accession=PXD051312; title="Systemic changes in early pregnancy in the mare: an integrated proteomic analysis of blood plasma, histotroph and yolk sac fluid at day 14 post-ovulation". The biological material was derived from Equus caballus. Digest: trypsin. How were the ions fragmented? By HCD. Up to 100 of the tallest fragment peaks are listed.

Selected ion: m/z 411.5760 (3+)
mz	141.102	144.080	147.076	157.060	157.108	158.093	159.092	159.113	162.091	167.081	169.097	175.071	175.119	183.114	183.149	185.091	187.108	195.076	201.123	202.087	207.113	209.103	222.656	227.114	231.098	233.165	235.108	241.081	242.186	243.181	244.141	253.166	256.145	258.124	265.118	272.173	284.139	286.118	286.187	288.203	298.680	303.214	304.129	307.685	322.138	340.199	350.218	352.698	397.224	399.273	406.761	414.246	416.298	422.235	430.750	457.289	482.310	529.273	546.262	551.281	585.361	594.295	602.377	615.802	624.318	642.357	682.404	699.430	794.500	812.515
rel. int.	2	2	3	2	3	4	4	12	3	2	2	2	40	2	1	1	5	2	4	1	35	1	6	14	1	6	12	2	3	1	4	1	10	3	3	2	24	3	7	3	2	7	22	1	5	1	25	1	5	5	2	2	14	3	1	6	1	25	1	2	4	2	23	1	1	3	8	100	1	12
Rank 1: VSSFLPWIKR (prob. 0.99)
PTMs: none; Calculated monoisotopic mass: 1231.7077 Da; Bonds covered: 7 of 9; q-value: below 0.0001; Precursor neutral mass: 1231.706 Da
Peak annotations: internal SS-CO 147.08; internal SS-H2O 157.06; y1-H2O 157.11; y1-NH3 158.09; imm(W) 159.09; a2 159.11; b2-H2O 169.10; internal SS 175.07; y1 175.12; b2 187.11; internal SF-CO 207.11; internal SF 235.11; internal IK 242.19; internal PW-CO 256.15; internal PW 284.14; y2-NH3 286.19; y2 303.21; internal SSF-H2O 304.13; internal SSF 322.14; y5^2 350.22; internal LPW 397.22; y3-NH3 399.27; y6^2 406.76; y3 416.30; y4 602.38; y5-NH3 682.40; y5 699.43; y6 812.52